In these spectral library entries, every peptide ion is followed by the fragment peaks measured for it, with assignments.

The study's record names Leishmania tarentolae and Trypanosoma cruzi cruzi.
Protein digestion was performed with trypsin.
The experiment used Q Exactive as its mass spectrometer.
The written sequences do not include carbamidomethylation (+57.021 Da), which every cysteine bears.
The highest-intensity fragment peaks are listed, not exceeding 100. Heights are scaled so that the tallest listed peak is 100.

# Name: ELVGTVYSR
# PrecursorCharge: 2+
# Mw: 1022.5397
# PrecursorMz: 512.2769
m/z	int	assignment
72.081	72	immonium V
84.045	7	immonium E-H2O
85.147	4
86.097	14	immonium L/I
97.506	10
107.467	4
127.403	4
129.102	5
131.718	4
159.077	5	internal GT
175.118	10	y1
197.128	27
215.139	76	a2
225.123	9	b2-H2O
240.133	10
243.134	45	b2
262.152	6	y2
324.191	7	b3-H2O
332.675	7	y6-H2O^2
425.214	33	y3
464.252	5
524.283	27	y4
625.333	24	y5
664.338	13	y6-H2O
682.351	100	y6
781.420	63	y7
P(correct): 99%